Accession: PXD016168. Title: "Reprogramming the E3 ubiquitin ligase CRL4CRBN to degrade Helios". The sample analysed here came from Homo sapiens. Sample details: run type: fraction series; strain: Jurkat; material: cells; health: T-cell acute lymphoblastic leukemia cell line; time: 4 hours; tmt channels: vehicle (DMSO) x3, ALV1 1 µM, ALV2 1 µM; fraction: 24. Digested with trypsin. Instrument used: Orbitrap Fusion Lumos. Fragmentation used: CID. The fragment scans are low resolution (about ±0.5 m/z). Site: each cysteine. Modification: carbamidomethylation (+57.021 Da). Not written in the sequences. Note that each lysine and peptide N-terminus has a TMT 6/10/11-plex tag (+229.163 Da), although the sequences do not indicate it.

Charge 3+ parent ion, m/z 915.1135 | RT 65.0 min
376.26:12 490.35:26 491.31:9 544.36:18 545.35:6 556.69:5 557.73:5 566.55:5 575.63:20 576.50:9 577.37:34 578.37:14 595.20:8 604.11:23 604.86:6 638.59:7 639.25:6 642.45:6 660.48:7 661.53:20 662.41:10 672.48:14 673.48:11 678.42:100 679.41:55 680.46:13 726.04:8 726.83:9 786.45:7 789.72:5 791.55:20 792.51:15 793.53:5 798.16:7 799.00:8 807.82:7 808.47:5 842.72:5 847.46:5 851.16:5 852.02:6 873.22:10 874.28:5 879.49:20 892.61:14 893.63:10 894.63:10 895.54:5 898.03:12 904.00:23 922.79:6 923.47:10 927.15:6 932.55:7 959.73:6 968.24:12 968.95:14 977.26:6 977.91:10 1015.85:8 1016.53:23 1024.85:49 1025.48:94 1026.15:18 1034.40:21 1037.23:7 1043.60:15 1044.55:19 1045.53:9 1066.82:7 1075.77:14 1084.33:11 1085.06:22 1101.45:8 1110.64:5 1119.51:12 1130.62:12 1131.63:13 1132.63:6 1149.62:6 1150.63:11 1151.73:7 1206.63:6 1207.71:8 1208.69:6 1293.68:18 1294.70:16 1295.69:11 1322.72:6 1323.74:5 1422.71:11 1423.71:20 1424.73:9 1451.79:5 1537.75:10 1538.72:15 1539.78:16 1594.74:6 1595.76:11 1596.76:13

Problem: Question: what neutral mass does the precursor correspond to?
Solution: Neutral mass = 3 × (m/z − 1.00728) = 2742.319 Da.

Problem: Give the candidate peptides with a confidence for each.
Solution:
#1 NSIQNQESYEDGPCTITSNK, probability 99%

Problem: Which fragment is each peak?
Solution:
y1: 376.26
y2: 490.35
y2 iso1: 491.31
b3: 544.36
b3 iso1: 545.35
y3: 577.37
y3 iso1: 578.37
y4-H2O: 660.48
y10++: 661.53
b4: 672.48
y4: 678.42
y4 iso1: 679.41
y11++: 726.04
b5: 786.45
y5: 791.55
y13++: 851.16
y6: 892.61
y6 iso1: 893.63
b16-H2O++: 1024.85
b7-H2O: 1025.48
b7: 1043.60
b17++: 1084.33
b8: 1130.62
y8-H2O: 1131.63
y8: 1149.62
y9: 1206.63
b9: 1293.68
b9 iso1: 1294.70
b10: 1422.71
b11: 1537.75
b12: 1594.74
y12-H2O: 1595.76
y12-NH3: 1596.76

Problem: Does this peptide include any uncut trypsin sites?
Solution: Missed sites: 0.

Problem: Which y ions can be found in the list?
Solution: y1, y2, y3, y4, y5, y6, y8, y9, y10, y11 and y13.